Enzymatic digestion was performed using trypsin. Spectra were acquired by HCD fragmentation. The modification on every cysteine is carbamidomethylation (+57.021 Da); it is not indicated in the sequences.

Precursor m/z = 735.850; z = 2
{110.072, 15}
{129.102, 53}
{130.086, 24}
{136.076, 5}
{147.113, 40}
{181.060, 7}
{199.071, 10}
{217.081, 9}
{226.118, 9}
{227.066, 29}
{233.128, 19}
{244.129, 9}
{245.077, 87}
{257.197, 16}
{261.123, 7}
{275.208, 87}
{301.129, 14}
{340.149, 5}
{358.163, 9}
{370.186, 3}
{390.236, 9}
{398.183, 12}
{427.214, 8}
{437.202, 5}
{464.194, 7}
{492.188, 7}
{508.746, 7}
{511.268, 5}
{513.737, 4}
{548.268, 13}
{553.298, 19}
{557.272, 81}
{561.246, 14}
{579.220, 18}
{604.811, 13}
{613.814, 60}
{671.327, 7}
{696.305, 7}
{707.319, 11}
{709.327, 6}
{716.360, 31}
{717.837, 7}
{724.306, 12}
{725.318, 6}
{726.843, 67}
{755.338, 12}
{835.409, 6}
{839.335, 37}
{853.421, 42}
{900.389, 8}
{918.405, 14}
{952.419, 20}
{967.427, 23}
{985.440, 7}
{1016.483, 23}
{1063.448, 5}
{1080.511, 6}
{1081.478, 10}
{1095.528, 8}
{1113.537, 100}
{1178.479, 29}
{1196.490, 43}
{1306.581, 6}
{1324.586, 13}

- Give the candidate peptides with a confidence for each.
  * EDLPYHYYDKK 99%

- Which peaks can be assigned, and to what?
  147.113: y1 | 275.208: y2 | 390.236: y3 | 553.298: y4 | 716.360: y5 | 853.421: y6 | 427.214: y6(2+) | 1016.483: y7 | 508.746: y7(2+) | 1113.537: y8 | 557.272: y8(2+) | 613.814: y9(2+) | 671.327: y10(2+) | 245.077: b2 | 358.163: b3 | 755.338: b6 | 918.405: b7 | 1196.490: b9 | 1324.586: b10 | 129.102: y1-18 | 130.086: y1-17 | 257.197: y2-18 | 835.409: y6-18 | 1095.528: y8-18 | 548.268: y8-18(2+) | 604.811: y9-18(2+) | 227.066: b2-18 | 340.149: b3-18 | 437.202: b4-18 | 900.389: b7-18 | 1063.448: b8-18 | 1178.479: b9-18 | 1306.581: b10-18 | 217.081: a2 | 726.843: precursor-18(2+) | 233.128: internal-PY-28 | 244.129: internal-DK | 261.123: internal-PY | 301.129: internal-YH | 398.183: internal-PYH | 464.194: internal-YHY | 511.268: internal-LPYH | 561.246: internal-PYHY | 579.220: internal-HYYD | 724.306: internal-PYHYY | 839.335: internal-PYHYYD | 110.072: imm. H | 136.076: imm. Y

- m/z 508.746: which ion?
  m/z: 508.746 | Ion: y7(2+) | Description: the last 7 residues (YHYYDKK), charge 2+

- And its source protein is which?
  Alpha-N-acetylneuraminate alpha-2,8-sialyltransferase ST8SIA3 (ST8SIA3, O43173), residues 332 to 342.